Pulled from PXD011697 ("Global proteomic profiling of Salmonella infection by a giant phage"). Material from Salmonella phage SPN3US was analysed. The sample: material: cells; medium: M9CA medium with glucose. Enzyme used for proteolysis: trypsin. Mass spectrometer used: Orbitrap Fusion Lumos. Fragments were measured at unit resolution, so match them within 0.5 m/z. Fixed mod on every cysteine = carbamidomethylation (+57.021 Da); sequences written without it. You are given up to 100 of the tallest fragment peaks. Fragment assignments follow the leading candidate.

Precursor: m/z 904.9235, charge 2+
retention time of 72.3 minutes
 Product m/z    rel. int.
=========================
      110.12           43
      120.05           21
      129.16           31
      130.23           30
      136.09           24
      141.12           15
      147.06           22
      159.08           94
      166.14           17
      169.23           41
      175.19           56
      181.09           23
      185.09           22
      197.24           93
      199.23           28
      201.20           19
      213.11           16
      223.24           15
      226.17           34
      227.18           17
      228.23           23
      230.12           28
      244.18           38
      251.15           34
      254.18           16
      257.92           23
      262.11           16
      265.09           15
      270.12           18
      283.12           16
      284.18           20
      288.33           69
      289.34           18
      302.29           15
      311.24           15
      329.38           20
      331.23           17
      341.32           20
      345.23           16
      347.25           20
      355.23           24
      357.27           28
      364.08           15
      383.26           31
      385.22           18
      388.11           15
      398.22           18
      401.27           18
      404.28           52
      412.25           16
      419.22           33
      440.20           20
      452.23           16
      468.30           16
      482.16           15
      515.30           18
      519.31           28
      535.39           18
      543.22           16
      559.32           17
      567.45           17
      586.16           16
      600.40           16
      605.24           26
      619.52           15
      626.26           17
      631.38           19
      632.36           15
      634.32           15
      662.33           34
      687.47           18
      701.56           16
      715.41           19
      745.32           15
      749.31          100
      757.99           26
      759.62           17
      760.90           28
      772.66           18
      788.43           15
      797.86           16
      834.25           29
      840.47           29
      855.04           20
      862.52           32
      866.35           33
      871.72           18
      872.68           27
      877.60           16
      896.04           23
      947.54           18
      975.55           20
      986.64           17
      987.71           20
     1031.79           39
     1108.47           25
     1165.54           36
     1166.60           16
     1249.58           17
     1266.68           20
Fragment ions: 120.05 = imm F, 159.08 = imm W, 169.23 = a2, 175.19 = y1, 197.24 = b2, 228.23 = y2-H2O, 355.23 = a3, 383.26 = b3, 404.28 = y4, 515.30 = a4, 519.31 = y5, 543.22 = b4, 626.26 = b5-H2O, 632.36 = y6, 866.35 = y8, 896.04 = p-H2O++, 1108.47 = y11, 1165.54 = y12, 1166.60 = y12 13C, 1266.68 = y13
Likeliest peptide: (+26.02)-VAWCTGGGQSFIDSAAR, 90%
Modified residues: an acetaldehyde adduct on the N-terminus
Calculated mass: 1807.8312 Da
Mass error: +0.7 ppm
Matched intensity: 27%
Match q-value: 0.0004